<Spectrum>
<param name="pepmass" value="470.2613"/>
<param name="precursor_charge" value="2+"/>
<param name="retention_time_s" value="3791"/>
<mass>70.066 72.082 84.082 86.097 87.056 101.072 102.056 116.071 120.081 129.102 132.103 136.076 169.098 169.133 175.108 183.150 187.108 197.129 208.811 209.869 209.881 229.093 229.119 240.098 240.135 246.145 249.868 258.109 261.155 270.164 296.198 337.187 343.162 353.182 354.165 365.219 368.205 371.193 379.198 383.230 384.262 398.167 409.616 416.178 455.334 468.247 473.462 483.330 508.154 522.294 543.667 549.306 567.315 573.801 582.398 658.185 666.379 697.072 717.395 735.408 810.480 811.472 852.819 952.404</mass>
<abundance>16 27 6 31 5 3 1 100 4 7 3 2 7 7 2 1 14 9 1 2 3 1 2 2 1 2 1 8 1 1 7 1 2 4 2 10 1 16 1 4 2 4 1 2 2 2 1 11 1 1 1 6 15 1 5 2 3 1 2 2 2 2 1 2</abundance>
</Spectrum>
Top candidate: QEIPVVSAP
Estimated confidence: 99%
Chemical formula: C42H70N10O14
Monoisotopic mass: 938.5073 Da
Intensity explained: 73%
Bond coverage: 7 of 8
Precursor neutral mass: 938.508 Da
Order not fixed by the main ion series: Q1-E2
Ion assignments: 70.07 immonium P, 72.08 immonium V, 86.10 immonium L/I, 101.07 a1+, 102.06 immonium E, 116.07 y1+, 169.10 y2-H2O+, 169.13 int(PV-CO), 187.11 y2+, 197.13 int(PV), 240.10 b2-H2O+, 258.11 b2+, 296.20 int(PVV), 353.18 b3-H2O+, 354.17 b3-NH3+, 371.19 b3+, 383.23 int(PVVS), 468.25 b4+, 549.31 b5-H2O+, 567.32 b5+, 666.38 b6+, 735.41 b7-H2O+

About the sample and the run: Sample: Homo sapiens. The sample: material: ovarian tumor tissue; clinical group: high-grade serous ovarian carcinoma; extract: MHC class I immunoprecipitated peptides (W6/32). The peptides were not produced by a protease digestion step. Which instrument? Q Exactive HF.